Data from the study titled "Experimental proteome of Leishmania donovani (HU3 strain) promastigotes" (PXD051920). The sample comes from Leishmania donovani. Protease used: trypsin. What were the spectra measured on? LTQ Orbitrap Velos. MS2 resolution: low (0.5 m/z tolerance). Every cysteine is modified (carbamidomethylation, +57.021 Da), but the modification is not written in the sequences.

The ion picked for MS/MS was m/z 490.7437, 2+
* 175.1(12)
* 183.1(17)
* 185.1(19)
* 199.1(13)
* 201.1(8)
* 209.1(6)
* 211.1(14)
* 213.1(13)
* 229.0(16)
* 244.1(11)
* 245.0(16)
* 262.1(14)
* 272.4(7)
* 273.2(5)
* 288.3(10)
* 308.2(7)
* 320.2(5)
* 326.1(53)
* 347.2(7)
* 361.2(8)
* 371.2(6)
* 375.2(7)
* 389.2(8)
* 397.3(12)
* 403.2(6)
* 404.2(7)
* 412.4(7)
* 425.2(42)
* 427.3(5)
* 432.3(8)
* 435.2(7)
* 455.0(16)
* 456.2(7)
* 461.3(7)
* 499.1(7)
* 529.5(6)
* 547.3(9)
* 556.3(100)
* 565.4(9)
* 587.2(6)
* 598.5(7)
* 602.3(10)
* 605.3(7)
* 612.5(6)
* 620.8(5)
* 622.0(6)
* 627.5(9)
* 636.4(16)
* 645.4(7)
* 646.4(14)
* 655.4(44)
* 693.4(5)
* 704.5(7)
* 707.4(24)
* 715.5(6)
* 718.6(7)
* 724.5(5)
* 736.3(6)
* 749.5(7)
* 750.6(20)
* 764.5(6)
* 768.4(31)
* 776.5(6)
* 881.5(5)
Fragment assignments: y2 +DK (262.1), y4 +MY (556.3), y5 +V (655.4), y6 +L (768.4), b2 +DP (213.1), b3 +L (326.1), y2-H2O (244.1), y2-NH3 (245.0), b3-H2O (308.2), a2 (185.1), a4 (397.3), y3 or b4 (425.2)
ID: DPLVMYDK [near certain]
Modified residues: none
Elemental formula: C44H69N9O14S
Cleavages seen: 4 of 7